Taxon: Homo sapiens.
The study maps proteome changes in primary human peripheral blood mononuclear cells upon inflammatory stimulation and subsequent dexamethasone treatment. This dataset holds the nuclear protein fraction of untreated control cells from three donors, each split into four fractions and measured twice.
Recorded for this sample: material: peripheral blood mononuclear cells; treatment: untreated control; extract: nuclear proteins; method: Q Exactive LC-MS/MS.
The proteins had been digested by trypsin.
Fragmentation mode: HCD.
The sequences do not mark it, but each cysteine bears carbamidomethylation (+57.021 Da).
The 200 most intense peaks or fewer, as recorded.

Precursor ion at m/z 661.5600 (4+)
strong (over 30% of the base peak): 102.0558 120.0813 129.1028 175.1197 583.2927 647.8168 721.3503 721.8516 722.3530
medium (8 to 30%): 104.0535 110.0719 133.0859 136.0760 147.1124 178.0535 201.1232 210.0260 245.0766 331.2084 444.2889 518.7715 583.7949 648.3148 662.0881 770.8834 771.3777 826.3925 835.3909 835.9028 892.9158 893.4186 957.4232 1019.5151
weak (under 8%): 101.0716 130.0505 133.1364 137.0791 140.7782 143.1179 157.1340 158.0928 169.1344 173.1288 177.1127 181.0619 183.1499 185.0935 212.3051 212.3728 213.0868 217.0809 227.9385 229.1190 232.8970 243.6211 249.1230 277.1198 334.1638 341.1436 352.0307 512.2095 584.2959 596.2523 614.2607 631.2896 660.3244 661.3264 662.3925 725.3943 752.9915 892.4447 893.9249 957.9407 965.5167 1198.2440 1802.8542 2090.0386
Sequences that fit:
- EKMNQVEDEVFEEFCREIGVR	0.98
Modifications: only the fixed ones | Elemental formula: C112H175N31O39S2 | Calculated mass: 2642.2105 Da | Mass error: +0.2 ppm | Intensity explained: 67% | Backbone bonds with an ion: 12 of 20 | Protein: Structural maintenance of chromosomes protein 1A (SMC1A, Q14683) | Position in protein: 767-787 | Observed mass: 2642.211 Da
Matched peaks: 101.0716 is imm(Q) | 102.0558 is a1+ | 104.0535 is imm(M) | 120.0813 is imm(F) | 158.0928 is y1-NH3+ | 175.1197 is y1+ | 201.1232 is VE-CO internal | 217.0809 is ED-CO internal | 229.1190 is VE internal | 245.0766 is ED internal | 249.1230 is FE-CO internal | 277.1198 is FE internal | 331.2084 is y3+ | 444.2889 is y4+ | 518.7715 is y8++ | 583.2927 is y9++ | 583.7949 is y9++ 13C | 584.2959 is y9++ 13C2 | 614.2607 is b5-NH3+ | 631.2896 is b5+ | 647.8168 is y10++ | 648.3148 is y10++ 13C | 721.3503 is y11++ | 721.8516 is y11++ 13C | 722.3530 is y11++ 13C2 | 770.8834 is y12++ | 826.3925 is y13-H2O++ | 835.3909 is y13++ | 892.9158 is y14++ | 893.4186 is y14++ 13C | 893.9249 is y14++ 13C2 | 957.4232 is y15++ | 1019.5151 is y8-NH3+